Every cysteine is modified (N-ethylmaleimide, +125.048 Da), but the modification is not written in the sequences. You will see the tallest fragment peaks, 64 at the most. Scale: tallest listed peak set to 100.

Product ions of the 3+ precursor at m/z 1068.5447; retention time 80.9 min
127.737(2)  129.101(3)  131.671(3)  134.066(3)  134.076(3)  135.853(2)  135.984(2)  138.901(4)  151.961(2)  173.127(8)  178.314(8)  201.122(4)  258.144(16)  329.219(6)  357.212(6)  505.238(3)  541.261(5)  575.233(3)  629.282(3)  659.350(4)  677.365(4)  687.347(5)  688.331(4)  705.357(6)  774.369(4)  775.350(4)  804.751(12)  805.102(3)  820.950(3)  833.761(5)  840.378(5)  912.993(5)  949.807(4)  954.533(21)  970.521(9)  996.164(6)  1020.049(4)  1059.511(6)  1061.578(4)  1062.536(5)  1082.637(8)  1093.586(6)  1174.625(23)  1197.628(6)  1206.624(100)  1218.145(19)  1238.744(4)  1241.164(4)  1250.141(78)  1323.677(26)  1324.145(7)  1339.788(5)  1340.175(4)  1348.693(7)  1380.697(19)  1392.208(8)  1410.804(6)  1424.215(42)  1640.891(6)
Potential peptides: {"SIGVSNFSPEM[Oxidation]VDAITEATGVKPVVNQIER": "confident"}
Modifications: oxidation on M11 | Calculated monoisotopic mass: 3202.6180 Da | Mass error: -1.8 ppm | Matched intensity: 82% | Bond coverage: 17 of 29 | Measured neutral mass: 3202.612 Da | Order not shown by the fragments: S1-I2, P9-E10, D13-I15, T16-E17, G20-V21, P23-V25, N26-R30
What each peak is: 1206.624 y_22²⁺, 1250.141 y_23²⁺, 1424.215 y_26²⁺, 1323.677 y_24²⁺, 1174.625 y_22-CH4SO²⁺, 954.533 y_8, 1218.145 y_23-CH4SO²⁺, 1380.697 y_25²⁺, 258.144 b_3, 970.521 y_18²⁺, 1082.637 y_9, 173.127 a_2, 1392.208 y_26-CH4SO²⁺, 1348.693 y_25-CH4SO²⁺, 1093.586 y_20²⁺, 1640.891 y_15, 357.212 b_4, 1410.804 y_13, 705.357 b_7, 1197.628 y_22-H2O²⁺, 329.219 a_4, 1062.536 precursor-H2O³⁺, 541.261 b_6-NH3, 1339.788 y_12, 687.347 b_7-H2O, 774.369 b_8-H2O, 1061.578 y_20-CH4SO²⁺, 688.331 b_7-NH3, 201.122 b_2, 1020.049 y_19²⁺, 775.350 b_8-NH3, 659.350 y_5, 677.365 a_7, 1238.744 y_11, 820.950 y_15²⁺

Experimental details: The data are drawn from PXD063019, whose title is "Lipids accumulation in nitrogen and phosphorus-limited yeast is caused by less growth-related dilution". Species in the dataset: Yarrowia lipolytica and Rhodotorula toruloides. Sample details: strain: IFO0880; material: cells; method: label-free data-dependent acquisition, Orbitrap Fusion Lumos. For digestion, trypsin was used. Method used for fragmentation: HCD.